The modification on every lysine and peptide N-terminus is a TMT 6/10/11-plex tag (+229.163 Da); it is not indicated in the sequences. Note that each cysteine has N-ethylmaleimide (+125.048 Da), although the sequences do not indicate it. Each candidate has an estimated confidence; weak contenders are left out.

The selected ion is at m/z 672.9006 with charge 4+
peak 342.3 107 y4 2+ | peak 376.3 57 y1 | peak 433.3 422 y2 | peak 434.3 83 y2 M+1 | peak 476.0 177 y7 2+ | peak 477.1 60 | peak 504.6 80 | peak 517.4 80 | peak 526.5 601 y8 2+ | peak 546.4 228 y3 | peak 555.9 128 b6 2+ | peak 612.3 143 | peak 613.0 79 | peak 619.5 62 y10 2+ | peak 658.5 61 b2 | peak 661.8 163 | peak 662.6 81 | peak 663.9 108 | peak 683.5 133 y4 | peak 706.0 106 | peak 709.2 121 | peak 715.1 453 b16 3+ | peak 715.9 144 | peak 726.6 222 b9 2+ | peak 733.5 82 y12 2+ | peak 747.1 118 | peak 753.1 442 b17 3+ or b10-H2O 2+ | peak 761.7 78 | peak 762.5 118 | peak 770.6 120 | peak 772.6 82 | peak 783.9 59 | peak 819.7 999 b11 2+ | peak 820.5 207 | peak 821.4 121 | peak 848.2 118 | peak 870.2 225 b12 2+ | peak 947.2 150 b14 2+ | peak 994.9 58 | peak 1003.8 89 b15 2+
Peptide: KAFTGFIVEADTPGIHIGK, confident
Elemental formula: C117[13C]12H205N26[15N]3O32; Monoisotopic mass: 2687.5619 Da; Matched intensity: 68%; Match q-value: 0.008; Source protein: Medium-chain specific acyl-CoA dehydrogenase, mitochondrial (Acadm, P45952); Protein positions: 217-235; Measured neutral mass: 2687.573 Da; Termini: one end was not made by the enzyme

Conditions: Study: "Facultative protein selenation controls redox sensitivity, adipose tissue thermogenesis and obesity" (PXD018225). Species of origin: Mus musculus. Digestion protease: trypsin. Setup: LTQ Orbitrap Velos, CID. Low-resolution MS/MS; allow 0.5 m/z on fragment masses.